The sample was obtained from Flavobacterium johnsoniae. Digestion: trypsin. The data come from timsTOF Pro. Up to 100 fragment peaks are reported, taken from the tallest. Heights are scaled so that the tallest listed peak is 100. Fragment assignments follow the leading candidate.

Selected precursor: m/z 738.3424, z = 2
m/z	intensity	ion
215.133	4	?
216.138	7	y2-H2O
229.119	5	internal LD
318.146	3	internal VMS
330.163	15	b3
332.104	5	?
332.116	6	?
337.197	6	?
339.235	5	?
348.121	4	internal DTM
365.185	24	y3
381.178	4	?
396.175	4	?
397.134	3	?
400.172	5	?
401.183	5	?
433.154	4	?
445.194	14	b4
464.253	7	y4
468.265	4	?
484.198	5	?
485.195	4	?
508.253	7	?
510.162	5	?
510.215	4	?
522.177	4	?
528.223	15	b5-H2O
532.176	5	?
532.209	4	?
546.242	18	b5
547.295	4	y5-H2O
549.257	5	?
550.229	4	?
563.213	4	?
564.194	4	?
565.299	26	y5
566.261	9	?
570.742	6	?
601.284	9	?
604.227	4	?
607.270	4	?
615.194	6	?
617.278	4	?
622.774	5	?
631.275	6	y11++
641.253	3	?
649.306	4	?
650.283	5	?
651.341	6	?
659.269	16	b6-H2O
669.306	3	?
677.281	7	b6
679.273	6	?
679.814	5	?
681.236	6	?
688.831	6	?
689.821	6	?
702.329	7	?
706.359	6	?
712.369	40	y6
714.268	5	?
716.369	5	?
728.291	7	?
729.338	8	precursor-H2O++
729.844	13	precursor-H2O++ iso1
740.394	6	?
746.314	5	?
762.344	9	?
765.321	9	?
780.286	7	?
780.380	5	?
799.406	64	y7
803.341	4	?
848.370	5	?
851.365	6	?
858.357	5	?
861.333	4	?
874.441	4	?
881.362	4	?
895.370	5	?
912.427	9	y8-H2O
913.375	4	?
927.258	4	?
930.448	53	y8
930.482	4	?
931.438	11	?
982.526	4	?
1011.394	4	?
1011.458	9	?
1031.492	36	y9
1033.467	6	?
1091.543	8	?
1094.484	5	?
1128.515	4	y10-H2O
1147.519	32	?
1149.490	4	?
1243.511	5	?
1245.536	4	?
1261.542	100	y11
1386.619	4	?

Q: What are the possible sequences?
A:
- TLDDTMSFTVMSK (prob. 0.99)

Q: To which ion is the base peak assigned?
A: The signal at m/z 1261.542 is annotated y11: the last 11 residues (DDTMSFTVMSK), charge 1+.

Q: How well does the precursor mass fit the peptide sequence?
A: Using the theoretical m/z of 738.3415, one obtains an error of +1.3 ppm.

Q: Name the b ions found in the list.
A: b3, b4, b5 and b6.